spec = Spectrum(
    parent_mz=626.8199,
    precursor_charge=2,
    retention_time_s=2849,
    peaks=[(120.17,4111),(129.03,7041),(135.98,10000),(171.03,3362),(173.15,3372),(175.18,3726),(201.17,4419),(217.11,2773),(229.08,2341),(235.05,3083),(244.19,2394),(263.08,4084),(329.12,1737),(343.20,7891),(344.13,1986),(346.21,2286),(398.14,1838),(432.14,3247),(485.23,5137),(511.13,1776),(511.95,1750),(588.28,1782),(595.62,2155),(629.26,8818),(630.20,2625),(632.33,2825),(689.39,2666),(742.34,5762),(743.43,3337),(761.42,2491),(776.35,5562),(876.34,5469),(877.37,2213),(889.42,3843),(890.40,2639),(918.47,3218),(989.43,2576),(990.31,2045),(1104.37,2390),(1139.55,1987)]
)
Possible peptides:
#1 LSYFIGNDPAR: 99%
Elemental formula: C57H85N15O17
Theoretical neutral mass: 1251.6248 Da
Error: +0.4 ppm
Intensity explained: 52%
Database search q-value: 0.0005
Measured neutral mass: 1251.625 Da
Order taken from the database: G6-D8, P9-A10
Peak identities:
imm(Y)	135.98
y6	629.26
y3	343.20
y7	742.34
b2	201.17
imm(F)	120.17
y8	889.42
y1	175.18
a2	173.15
y7 M+1	743.43
y8 M+1	890.40
y6 M+1	630.20
b9-H2O	989.43
y2-NH3	229.08
b3-H2O	346.21
b9-H2O M+1	990.31
y10	1139.55
b4	511.13

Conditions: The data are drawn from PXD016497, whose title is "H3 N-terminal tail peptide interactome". The sample was obtained from Xenopus laevis. Conditions of this sample: material: egg extract; extract: biotinylated H3.3 N-terminal tail peptide pull-down, streptavidin beads. Proteolysis: trypsin. Instrument: Orbitrap Fusion, HCD. Expect fragment mass errors of up to 0.5 m/z.